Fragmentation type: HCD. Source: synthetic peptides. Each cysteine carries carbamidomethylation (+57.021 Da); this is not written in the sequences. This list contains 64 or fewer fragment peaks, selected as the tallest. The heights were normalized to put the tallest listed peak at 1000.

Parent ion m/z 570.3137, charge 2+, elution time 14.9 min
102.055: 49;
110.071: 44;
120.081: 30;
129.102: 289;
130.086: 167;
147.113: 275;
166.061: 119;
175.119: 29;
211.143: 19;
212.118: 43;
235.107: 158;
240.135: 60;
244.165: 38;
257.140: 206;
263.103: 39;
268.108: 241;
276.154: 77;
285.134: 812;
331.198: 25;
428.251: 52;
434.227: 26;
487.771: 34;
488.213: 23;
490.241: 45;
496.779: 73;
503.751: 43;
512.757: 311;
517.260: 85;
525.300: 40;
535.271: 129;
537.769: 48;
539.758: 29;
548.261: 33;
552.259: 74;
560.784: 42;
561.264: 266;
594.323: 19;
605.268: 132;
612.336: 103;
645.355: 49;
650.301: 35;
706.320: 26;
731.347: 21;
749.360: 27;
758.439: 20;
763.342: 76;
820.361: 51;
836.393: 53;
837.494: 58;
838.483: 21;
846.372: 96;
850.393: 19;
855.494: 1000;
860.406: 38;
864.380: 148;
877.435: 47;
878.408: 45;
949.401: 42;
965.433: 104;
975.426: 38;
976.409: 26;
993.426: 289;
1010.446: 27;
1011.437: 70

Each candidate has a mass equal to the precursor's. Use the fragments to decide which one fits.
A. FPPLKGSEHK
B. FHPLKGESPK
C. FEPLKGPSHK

FHPLKGESPK, labeled B.

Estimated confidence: 99%
Peak assignments:
147.113: y1
244.165: y2
331.198: y3
517.260: y5
645.355: y6
758.439: y7
855.494: y8
428.251: y8 2+
496.779: y9 2+
285.134: b2
129.102: y1-H2O
130.086: y1-NH3
487.771: y9-H2O 2+
257.140: a2
211.143: internal PL
525.300: internal PLKGE
612.336: internal PLKGES
102.055: immonium E
110.071: immonium H
120.081: immonium F